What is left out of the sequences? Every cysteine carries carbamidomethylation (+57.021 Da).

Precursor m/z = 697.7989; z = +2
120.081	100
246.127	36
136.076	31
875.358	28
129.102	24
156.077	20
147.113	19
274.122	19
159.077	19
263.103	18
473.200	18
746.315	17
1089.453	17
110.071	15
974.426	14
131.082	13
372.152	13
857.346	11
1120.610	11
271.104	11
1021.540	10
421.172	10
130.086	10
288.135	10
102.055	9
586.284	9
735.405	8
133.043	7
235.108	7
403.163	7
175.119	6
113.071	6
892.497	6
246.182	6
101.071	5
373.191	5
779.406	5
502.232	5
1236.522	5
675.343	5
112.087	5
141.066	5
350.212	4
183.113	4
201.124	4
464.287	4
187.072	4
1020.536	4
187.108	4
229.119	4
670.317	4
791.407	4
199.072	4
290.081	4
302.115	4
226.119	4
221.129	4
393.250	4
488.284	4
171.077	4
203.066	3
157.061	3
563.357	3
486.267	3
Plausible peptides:
- GTFDVECLTTDH: 99%
Monoisotopic mass: 1393.5820 Da
Precursor error: +0.9 ppm
Intensity explained: 66%
Species: Mus musculus
Neutral mass: 1393.583 Da
Peptide ends: one end was not made by the enzyme
Ion assignments: 102.055 [imm E]; 110.071 [imm H]; 120.081 [imm F]; 131.082 [a2]; 133.043 [imm C(cam)]; 141.066 [b2-18]; 156.077 [y1]; 159.077 [b2]; 201.124 [int(VE-28)]; 229.119 [int(VE)]; 235.108 [int(FD-28)]; 246.127 [int(CL-28)]; 263.103 [int(FD)]; 271.104 [y2]; 274.122 [int(CL)]; 288.135 [b3-18]; 290.081 [int(EC)]; 372.152 [y3]; 403.163 [b4-18]; 421.172 [b4]; 473.200 [y4]; 502.232 [b5-18]; 586.284 [y5]; 746.315 [y6]; 857.346 [y7-18]; 875.358 [y7]; 974.426 [y8]; 1089.453 [y9]; 1236.522 [y10]

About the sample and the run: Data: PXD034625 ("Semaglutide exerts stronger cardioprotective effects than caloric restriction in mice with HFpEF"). The sample was sourced from Mus musculus. enzyme=trypsin. Peptide fragmentation: HCD.